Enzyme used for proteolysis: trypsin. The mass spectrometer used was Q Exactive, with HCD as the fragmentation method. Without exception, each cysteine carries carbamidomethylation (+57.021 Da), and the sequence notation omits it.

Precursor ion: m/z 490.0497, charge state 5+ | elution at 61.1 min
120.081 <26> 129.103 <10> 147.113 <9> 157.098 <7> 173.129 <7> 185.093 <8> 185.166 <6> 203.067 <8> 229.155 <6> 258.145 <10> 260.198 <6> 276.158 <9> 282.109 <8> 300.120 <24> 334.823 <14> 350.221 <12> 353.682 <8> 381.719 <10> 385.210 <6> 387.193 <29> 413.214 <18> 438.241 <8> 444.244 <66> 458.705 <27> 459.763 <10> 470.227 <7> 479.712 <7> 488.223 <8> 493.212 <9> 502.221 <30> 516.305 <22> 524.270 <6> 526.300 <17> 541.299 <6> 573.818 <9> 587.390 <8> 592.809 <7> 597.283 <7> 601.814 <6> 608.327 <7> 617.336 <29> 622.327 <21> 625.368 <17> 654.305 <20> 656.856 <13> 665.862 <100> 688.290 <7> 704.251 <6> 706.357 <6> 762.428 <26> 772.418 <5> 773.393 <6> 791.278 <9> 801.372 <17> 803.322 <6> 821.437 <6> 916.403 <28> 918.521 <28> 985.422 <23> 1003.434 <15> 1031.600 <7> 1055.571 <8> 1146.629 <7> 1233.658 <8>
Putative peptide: IVHSCGFDSIPSDLGVHVLHEK (confidence 99%)
Mods: only the fixed ones
Fragment assignments:
m/z 147.113: y1
m/z 276.158: y2
m/z 413.214: y3
m/z 526.300: y4
m/z 625.368: y5
m/z 762.428: y6
m/z 381.719: y6++
m/z 918.521: y8
m/z 459.763: y8++
m/z 1031.600: y9
m/z 516.305: y9++
m/z 1146.629: y10
m/z 573.818: y10++
m/z 1233.658: y11
m/z 617.336: y11++
m/z 665.862: y12++
m/z 444.244: y12+++
m/z 350.221: b3
m/z 597.283: b5
m/z 654.305: b6
m/z 801.372: b7
m/z 916.403: b8
m/z 458.705: b8++
m/z 1003.434: b9
m/z 502.221: b9++
m/z 129.103: y1-H2O
m/z 258.145: y2-H2O
m/z 608.327: y11-H2O++
m/z 656.856: y12-H2O++
m/z 985.422: b9-H2O
m/z 493.212: b9-H2O++
m/z 185.166: a2
m/z 157.098: internal GV
m/z 185.093: internal PS
m/z 203.067: internal DS
m/z 282.109: internal PSD-H2O
m/z 300.120: internal PSD
m/z 385.210: internal SIPS
m/z 470.227: internal PSDLG
m/z 120.081: Imm-F